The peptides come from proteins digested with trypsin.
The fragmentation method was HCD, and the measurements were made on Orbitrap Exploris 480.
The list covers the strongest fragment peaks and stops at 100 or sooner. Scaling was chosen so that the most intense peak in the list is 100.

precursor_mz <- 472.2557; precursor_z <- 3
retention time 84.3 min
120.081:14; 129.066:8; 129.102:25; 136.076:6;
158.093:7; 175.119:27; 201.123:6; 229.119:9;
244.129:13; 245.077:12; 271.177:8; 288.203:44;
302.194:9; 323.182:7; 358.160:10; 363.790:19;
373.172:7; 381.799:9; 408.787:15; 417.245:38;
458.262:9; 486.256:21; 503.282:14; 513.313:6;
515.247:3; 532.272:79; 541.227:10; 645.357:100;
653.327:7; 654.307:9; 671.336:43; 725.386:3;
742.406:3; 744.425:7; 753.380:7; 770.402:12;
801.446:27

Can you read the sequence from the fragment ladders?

Precursor: m/z 472.2557; charge: 3+; neutral mass: 1413.745 Da.

Starting from water plus a proton (19.018), the y series reads from the C-terminus:
y1 175.119: +156.101 = R
y2 288.203: +113.084 = L/I
y3 417.245: +129.042 = E
y4 532.272: +115.027 = D
y5 645.357: +113.085 = L/I
y6 744.425: +99.068 = V
y7 801.446: +57.021 = G
From the last y ion up to MH+: 613.31 = an unresolved gap

b ions read from the N-terminal end; the starting point is a proton (1.007):
b2 244.129: +243.122 = a gap (could be D + K, or R + S, in either order)
b3 373.172: +129.043 = E
b4 486.256: +113.084 = L/I
b6 671.336: +185.080 = a gap (could be A + N, or G + Q, in either order)
b7 770.402: +99.066 = V

Joining the ladders at b 486.256 and y 801.446: 128.06 = Q

Combined: <243.122>ELQGVLDELR. These steps give only the mass of each gap. L = Leu or Ile.

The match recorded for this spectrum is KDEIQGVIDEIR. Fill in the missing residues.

- KD: calculated 243.122, observed 243.122
Its calculated mass is 1413.746 Da, and the precursor gives 1413.745.

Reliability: almost certain
Fragment matches:
y(5)	645.36
y(4)	532.27
y(2)	288.20
b(6)	671.34
y(3)	417.25
y(7)	801.45
y(1)	175.12
b(4)	486.26
b(2)	244.13
b(7)	770.40
internal DE	245.08
internal DEI	358.16
b(6)-NH3	654.31
a(4)	458.26
internal ID	229.12
y(2)-NH3	271.18
b(3)	373.17
y(1)-NH3	158.09
y(5)++	323.18
b(7)-NH3	753.38
b(6)-H2O	653.33
y(6)	744.43
internal ID-CO	201.12
y(4)-NH3	515.25
a(7)	742.41